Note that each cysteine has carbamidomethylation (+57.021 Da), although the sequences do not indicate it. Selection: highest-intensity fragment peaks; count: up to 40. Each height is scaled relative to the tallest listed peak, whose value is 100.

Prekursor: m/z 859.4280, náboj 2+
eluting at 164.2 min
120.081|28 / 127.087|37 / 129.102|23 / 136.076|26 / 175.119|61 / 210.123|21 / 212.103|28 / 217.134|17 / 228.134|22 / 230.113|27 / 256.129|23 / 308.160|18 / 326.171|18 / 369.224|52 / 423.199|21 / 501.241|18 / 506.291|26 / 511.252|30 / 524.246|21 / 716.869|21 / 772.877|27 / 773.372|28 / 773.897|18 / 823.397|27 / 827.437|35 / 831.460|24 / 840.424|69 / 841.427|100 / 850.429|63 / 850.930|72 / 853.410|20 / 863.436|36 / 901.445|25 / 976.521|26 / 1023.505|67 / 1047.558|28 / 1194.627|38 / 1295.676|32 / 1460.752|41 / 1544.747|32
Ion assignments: y1 175.119, y7 863.436, y8 976.521, y9 1047.558, y10 1194.627, y11 1295.676, y12²⁺ 716.869, b4 423.199, b5 524.246, y13-NH3 1544.747, y13-NH3²⁺ 772.877, a2 129.102, prec-H2O²⁺ 850.429, prec-NH3²⁺ 850.930, imm F 120.081, y13-NH3²⁺ 13C 773.372
Potential peptides:
* VGEHTFALAQQFVDR [probable, 90%]
Modifications: none | Molecular formula: C77H116N22O23 | Theoretical neutral mass: 1716.8584 Da | Precursor error: -9.8 ppm | Matched intensity: 41% | Bonds covered: 7 of 14 | Measured neutral mass: 1716.841 Da

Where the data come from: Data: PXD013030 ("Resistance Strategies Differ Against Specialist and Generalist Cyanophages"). Experimental condition: organism: Synechococcus; treatment: uninfected. The digest was prepared with trypsin. Mass spectrometer Q Exactive, fragmentation HCD.